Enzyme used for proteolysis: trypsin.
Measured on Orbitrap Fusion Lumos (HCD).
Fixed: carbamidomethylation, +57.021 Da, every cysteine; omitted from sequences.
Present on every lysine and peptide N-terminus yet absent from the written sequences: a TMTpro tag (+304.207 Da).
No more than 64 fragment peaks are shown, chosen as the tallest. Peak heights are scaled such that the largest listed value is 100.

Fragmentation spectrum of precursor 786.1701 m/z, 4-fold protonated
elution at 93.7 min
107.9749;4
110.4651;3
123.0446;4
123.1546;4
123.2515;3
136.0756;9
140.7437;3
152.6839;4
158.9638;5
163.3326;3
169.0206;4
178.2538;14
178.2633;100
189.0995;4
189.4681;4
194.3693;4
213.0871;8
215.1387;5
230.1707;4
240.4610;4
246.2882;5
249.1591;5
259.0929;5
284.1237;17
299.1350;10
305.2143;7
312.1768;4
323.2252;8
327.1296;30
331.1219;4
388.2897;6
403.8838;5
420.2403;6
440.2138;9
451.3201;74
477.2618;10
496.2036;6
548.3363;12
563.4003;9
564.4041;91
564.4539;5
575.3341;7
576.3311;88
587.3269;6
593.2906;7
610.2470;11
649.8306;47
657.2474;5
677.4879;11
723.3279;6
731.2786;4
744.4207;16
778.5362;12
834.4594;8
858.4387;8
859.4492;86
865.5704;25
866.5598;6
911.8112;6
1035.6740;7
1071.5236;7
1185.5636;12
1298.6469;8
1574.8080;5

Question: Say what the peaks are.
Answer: {"451.3201": "y1", "564.4041": "y2", "677.4879": "y3", "778.5362": "y4", "865.5704": "y5", "1035.6740": "y7", "420.2403": "b1", "477.2618": "b2", "576.3311": "b3", "744.4207": "b5", "859.4492": "b6", "1071.5236": "b8", "1185.5636": "b9", "1298.6469": "b10", "1574.8080": "b12", "548.3363": "a3", "213.0871": "int. DP", "215.1387": "int. LT", "284.1237": "int. PAD", "327.1296": "int. PDN", "331.1219": "int. GASD", "440.2138": "int. PDNI", "496.2036": "int. PADPD", "610.2470": "int. PADPDN", "136.0756": "Y immonium", "305.2143": "whole tag"}

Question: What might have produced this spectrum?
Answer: DGVPADPDNIYLTTGASDGISTILK
Chance of being right: 90%
Alternative assignments: none

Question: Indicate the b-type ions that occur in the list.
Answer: b1, b2, b3, b5, b6, b8, b9, b10 and b12.

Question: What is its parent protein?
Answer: Alanine aminotransferase 2 (Gpt2, Q8BGT5), residues 171 to 195.

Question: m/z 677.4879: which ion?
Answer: At m/z 677.4879 the ion is y3, which denotes the last 3 residues (ILK), charge 1+.

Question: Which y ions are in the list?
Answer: y1, y2, y3, y4, y5 and y7.